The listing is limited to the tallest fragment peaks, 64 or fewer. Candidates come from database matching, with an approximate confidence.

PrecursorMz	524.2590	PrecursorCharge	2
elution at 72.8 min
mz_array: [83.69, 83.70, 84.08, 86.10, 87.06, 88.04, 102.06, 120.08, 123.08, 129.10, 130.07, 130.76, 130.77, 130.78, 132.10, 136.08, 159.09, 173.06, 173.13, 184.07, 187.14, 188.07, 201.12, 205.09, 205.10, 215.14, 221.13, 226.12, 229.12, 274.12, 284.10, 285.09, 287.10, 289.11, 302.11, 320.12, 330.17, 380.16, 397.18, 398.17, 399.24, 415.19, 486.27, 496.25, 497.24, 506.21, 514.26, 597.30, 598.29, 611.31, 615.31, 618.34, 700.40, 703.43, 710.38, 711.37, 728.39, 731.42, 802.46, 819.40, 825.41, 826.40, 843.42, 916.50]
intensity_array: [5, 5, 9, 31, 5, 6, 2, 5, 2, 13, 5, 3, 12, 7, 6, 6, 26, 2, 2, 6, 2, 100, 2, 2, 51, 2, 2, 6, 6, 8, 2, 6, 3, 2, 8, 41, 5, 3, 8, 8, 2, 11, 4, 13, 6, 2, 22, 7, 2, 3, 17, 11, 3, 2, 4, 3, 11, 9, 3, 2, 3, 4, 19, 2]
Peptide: DGNKVTLDW
Certainty: secure
Close rivals: none close
PTMs: none | Chemical formula: C46H70N12O16 | Precursor mass error: +0.2 ppm | Organism: Homo sapiens | Measured neutral mass: 1046.503 Da
What each peak is: Imm-K-NH3 = 84.08 | Imm-L/I = 86.10 | Imm-N = 87.06 | a1+ = 88.04 | Imm-W = 159.09 | b2+ = 173.06 | internal VT-CO = 173.13 | internal TL-CO = 187.14 | internal VT = 201.12 | y1+ = 205.10 | internal TL = 215.14 | internal LD = 229.12 | b3+ = 287.10 | y2-H2O+ = 302.11 | y2+ = 320.12 | internal TLD = 330.17 | b4-H2O+ = 397.18 | b4-NH3+ = 398.17 | internal GNKV = 399.24 | b4+ = 415.19 | a5+ = 486.27 | b5-H2O+ = 496.25 | b5-NH3+ = 497.24 | b5+ = 514.26 | b6-H2O+ = 597.30 | b6-NH3+ = 598.29 | b6+ = 615.31 | a7+ = 700.40 | b7-H2O+ = 710.38 | b7-NH3+ = 711.37 | b7+ = 728.39 | b8-H2O+ = 825.41 | b8-NH3+ = 826.40 | b8+ = 843.42

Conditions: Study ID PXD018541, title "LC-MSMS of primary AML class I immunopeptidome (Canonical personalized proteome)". The sample was obtained from Homo sapiens. Take into account that no protease digestion was applied to these peptides. Instrument used: Q Exactive HF.